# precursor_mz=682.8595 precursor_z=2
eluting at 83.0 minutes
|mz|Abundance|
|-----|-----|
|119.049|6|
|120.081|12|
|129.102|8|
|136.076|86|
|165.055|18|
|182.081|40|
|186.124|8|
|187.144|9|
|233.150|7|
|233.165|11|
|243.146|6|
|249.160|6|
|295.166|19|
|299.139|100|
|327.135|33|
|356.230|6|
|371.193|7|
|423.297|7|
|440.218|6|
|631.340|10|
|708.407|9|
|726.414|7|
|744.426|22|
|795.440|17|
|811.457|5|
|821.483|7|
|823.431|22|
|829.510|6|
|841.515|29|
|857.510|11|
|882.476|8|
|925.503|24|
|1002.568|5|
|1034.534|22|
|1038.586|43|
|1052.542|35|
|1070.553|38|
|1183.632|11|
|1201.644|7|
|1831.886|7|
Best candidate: YYINKISSTLY, 0.99
PTMs: none; Monoisotopic mass: 1363.7024 Da; Error: +1.5 ppm; Bond coverage: 8 of 10; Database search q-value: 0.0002; Source protein: Dolichyl-diphosphooligosaccharide--protein glycosyltransferase subunit KCP2 (KRTCAP2, Q8N6L1); Location: 106-116; Organism: Homo sapiens; Measured neutral mass: 1363.704 Da
Peak identities:
m/z 136.076: immonium Y
m/z 182.081: y1+
m/z 243.146: internal NK
m/z 295.166: y2+
m/z 299.139: a2+
m/z 327.135: b2+
m/z 356.230: internal INK
m/z 440.218: b3+
m/z 795.440: b6+
m/z 811.457: y7+
m/z 882.476: b7+
m/z 925.503: y8+
m/z 1038.586: y9+
m/z 1052.542: b9-H2O+
m/z 1070.553: b9+
m/z 1183.632: b10+
m/z 1201.644: y10+

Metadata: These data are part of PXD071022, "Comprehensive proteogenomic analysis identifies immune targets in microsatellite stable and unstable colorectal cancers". Species sampled: Homo sapiens. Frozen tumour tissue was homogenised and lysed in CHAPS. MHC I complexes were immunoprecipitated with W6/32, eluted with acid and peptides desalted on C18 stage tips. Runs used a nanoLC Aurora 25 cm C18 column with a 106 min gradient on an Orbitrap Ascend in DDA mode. Conditions of this sample: material: primary tumor tissue (colon); clinical group: colorectal adenocarcinoma; extract: HLA class I peptides (W6/32 immunoprecipitation). These are peptides measured without any protease digest. Acquisition was done on Orbitrap Ascend.